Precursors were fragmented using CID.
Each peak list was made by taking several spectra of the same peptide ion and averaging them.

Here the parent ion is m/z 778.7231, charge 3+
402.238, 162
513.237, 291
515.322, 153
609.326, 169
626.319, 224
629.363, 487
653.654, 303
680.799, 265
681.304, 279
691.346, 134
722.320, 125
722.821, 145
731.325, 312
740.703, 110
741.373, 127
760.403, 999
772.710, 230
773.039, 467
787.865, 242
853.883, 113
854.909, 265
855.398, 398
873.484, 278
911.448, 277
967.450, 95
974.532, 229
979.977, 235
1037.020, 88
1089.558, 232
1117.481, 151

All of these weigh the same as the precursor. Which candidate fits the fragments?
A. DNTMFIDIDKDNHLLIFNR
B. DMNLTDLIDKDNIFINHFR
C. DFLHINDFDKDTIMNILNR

Candidate C. Ion types: b and y; matched: 1 for A, 0 for B and 17 for C.

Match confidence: high
Peaks accounted for: 402.238 [y3+]; 513.237 [b4+]; 515.322 [y4+]; 609.326 [y10++]; 626.319 [b5+]; 629.363 [y5+]; 653.654 [y16+++]; 680.799 [b11++]; 681.304 [b11++ 13C]; 691.346 [y17+++]; 722.320 [b12-H2O++]; 722.821 [b12-H2O++ 13C]; 731.325 [b12++]; 760.403 [y6+]; 772.710 [p-H2O+++]; 773.039 [p-NH3+++]; 787.865 [b13++]; 854.909 [y14++]; 855.398 [y14++ 13C]; 873.484 [y7+]; 911.448 [y15++]; 974.532 [y8+]; 979.977 [y16++]; 1089.558 [y9+]; 1117.481 [b9+]